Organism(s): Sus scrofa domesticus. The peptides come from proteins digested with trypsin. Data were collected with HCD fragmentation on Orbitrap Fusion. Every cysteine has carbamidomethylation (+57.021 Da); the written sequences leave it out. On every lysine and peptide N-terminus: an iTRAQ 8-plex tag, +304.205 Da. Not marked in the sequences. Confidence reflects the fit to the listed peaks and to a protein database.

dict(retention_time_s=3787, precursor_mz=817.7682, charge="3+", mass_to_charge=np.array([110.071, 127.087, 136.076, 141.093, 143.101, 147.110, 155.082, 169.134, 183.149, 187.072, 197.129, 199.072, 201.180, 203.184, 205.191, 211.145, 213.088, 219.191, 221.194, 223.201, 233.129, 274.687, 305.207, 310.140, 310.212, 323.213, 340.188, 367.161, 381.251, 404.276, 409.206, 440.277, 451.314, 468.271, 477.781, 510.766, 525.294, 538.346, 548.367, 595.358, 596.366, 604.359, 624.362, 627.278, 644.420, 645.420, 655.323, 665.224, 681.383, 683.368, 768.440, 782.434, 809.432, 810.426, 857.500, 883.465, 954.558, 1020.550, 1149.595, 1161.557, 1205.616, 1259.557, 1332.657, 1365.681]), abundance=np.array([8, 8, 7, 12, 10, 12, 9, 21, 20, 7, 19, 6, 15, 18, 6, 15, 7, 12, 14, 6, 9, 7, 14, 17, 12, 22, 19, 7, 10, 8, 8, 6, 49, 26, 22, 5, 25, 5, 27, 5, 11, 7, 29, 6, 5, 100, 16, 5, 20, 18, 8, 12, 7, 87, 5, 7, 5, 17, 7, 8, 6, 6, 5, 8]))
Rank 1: VEAVNMAEGIIHDTESK (0.90)
Precursor mass error: -4.4 ppm; Share of listed intensity explained: 11%; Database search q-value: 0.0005; Neutral mass: 2450.283 Da
What each peak is: y1 at 451.314, y2 at 538.346, y4 at 768.440, y5 at 883.465, y6^2 at 510.766, b1 at 404.276, b3 at 604.359, b9 at 1205.616, immonium H at 110.071